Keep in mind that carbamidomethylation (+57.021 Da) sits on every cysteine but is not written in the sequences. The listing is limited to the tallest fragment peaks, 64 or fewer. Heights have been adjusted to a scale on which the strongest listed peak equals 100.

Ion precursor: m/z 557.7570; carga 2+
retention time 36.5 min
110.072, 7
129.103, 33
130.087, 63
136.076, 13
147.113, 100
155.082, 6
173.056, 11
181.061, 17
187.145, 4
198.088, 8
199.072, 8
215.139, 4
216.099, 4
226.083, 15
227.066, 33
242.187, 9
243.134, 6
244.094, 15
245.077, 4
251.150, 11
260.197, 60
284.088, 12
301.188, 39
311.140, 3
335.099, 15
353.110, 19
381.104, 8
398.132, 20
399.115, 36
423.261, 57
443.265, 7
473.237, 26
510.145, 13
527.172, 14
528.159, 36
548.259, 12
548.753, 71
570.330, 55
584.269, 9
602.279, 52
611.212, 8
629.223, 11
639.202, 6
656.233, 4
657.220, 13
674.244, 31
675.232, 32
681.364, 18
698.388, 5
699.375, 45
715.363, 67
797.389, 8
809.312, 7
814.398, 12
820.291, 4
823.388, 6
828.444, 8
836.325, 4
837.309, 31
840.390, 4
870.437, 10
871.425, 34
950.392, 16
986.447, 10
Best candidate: QDGDQ[Deamidated]FYIK, 99%
PTMs: deamidation on Q5; Formula: C50H71N11O18; Theoretical neutral mass: 1113.4979 Da; Precursor error: +1.4 ppm; Cleavages seen: 8 of 8; Protein: Cellular retinoic acid-binding protein 1 (CRABP1, P29762)
Ions assigned:
147.11 → y1+
548.75 → precursor-H2O++
130.09 → y1-NH3+
260.20 → y2+
423.26 → y3+
570.33 → y4+
699.38 → y5+
528.16 → b5-NH3+
399.12 → b4-NH3+
871.43 → y7+
129.10 → y1-H2O+
227.07 → b2-NH3+
675.23 → b6-NH3+
674.24 → b6-H2O+
837.31 → b7-H2O+
398.13 → b4-H2O+
950.39 → b8-H2O+
244.09 → b2+
226.08 → b2-H2O+
527.17 → b5-H2O+
136.08 → imm. Y
284.09 → b3-NH3+
814.40 → y6+
173.06 → internal DG
986.45 → y8+
242.19 → y2-H2O+
245.08 → internal DQ[Deamidated]
216.10 → a2+
311.14 → internal FY

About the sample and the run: Sample source (organism): Homo sapiens. Protease for the digest: trypsin. Ions fragmented via HCD.